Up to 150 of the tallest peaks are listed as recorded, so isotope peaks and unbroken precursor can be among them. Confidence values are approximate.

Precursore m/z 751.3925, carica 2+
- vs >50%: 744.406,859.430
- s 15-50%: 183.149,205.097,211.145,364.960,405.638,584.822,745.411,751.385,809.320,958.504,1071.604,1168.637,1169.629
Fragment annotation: 183.15 PL-CO internal, 205.10 b2+, 211.15 PL internal, 584.82 y10++, 744.41 y6+, 745.41 y6+ 13C, 751.39 precursor++, 859.43 y7+, 958.50 y8+, 1168.64 y10+
Candidate: FGEPLVDPDFIPR - 90%
Mods: none
Calculated monoisotopic mass: 1500.7613 Da
Intensity explained: 82%
Bonds covered: 5 of 12
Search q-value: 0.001
From protein: NADH dehydrogenase [ubiquinone] 1 beta subcomplex subunit 11, mitochondrial (RvY_12827-1, A0A1D1VKU0)
Neutral mass: 1500.770 Da
Residues whose order the peaks leave open: F1-G2, P4-L5, P8-R13

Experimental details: Species listed for the study: Ramazzottius varieornatus and Hypsibius exemplaris. Sample details: material: storage cells; treatment: starved 48 h. Proteins were cut into peptides with trypsin. Which instrument and fragmentation? Orbitrap Exploris 480 and HCD.